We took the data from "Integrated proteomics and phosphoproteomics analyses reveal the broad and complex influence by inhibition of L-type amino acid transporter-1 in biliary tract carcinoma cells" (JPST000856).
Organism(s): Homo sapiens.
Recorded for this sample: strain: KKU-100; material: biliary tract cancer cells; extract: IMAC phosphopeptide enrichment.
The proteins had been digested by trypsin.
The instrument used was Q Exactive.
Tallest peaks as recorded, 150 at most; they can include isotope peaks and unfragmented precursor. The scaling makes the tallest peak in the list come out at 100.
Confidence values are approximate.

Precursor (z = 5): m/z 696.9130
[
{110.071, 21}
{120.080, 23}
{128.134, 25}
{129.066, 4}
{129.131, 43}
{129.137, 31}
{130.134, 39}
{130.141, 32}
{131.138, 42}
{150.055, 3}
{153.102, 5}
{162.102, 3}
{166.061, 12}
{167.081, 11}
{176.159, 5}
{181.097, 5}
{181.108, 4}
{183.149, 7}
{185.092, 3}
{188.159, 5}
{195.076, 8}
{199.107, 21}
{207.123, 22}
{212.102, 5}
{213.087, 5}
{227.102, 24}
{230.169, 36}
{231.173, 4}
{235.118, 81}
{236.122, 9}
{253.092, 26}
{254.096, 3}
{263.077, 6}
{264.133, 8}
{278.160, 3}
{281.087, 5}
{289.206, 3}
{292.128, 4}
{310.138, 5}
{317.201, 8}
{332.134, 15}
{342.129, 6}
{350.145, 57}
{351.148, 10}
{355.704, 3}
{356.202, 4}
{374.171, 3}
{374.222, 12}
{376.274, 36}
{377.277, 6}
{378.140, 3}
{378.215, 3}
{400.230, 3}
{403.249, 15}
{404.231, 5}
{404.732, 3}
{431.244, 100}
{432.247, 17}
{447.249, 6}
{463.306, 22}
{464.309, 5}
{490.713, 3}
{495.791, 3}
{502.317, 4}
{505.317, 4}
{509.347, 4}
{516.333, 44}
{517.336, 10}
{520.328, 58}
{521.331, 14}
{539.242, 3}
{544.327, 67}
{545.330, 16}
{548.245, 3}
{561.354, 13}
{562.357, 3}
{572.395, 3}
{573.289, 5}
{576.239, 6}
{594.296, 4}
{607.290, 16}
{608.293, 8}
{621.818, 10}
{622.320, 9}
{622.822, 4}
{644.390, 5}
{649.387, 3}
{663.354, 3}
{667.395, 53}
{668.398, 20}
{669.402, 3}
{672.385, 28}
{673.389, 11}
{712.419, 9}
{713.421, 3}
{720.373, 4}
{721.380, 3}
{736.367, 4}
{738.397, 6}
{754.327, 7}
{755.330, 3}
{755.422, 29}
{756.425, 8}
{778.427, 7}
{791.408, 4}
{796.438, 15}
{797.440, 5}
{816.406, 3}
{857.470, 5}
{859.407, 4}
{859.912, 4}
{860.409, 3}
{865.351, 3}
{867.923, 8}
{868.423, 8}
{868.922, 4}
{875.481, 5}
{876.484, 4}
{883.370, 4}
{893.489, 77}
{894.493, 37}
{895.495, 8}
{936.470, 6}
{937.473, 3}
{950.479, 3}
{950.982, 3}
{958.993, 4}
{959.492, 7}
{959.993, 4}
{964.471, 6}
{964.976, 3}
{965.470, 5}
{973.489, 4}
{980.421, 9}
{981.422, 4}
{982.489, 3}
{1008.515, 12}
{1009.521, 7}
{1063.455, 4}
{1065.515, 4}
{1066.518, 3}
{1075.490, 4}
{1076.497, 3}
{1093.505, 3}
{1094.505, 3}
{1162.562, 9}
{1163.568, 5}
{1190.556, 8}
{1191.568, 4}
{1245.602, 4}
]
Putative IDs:
* [TMT6plex]-SGGLQT[Phospho]PEC[Carbamidomethyl]LS[Phospho]REGS[Phospho]PIPHDPEFGSK[TMT6plex] - secure, 98%
Modified residues: a TMT 6/10/11-plex tag on the N-terminus, phosphorylation on T6, carbamidomethylation on C9, phosphorylation on S11, phosphorylation on S15 and a TMT 6/10/11-plex tag on K26; Elemental formula: C134[13C]8H227N36[15N]2O55P3S; Theoretical neutral mass: 3479.5277 Da; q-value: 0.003; Protein: Forkhead box protein K1 (FOXK1, P85037); Species: Homo sapiens
Fragment matches:
110.071,immonium H
120.080,immonium F
128.134,reporter
129.131,reporter
129.137,reporter
130.134,reporter
130.141,reporter
131.138,reporter
185.092,int. DP-CO
199.107,int. PE-CO
207.123,int. PH-CO
213.087,int. DP
227.102,int. PE
230.169,tag ion
231.173,tag ion isotope
235.118,int. PH
236.122,int. PH isotope
253.092,int. HD
254.096,int. HD isotope
263.077,int. LS[Phospho]-H2O
281.087,int. LS[Phospho]
289.206,a1
292.128,int. FGS
317.201,b1
342.129,int. DPE
350.145,int. PHD
351.148,int. PHD isotope
374.171,int. PEF
374.222,b2
376.274,y1
377.277,y1 isotope
378.140,int. S[Phospho]PI
403.249,a3
431.244,b3
432.247,b3 isotope
447.249,y6++
463.306,y2
464.309,y2 isotope
502.317,y3-H2O
516.333,a4
517.336,a4 isotope
520.328,y3
521.331,y3 isotope
544.327,b4
545.330,b4 isotope
573.289,y8++
576.239,int. PHDPE
621.818,y9++
622.320,y9++ isotope
622.822,y9++ 2nd isotope
644.390,a5
649.387,y4-H2O
667.395,y4
668.398,y4 isotope
669.402,y4 2nd isotope
672.385,b5
673.389,b5 isotope
755.422,b6-H3PO4
756.425,b6-H3PO4 isotope
778.427,y5-H2O
796.438,y5
797.440,y5 isotope
875.481,y6-H2O
876.484,y6-H2O isotope
893.489,y6
894.493,y6 isotope
895.495,y6 2nd isotope
1008.515,y7
1009.521,y7 isotope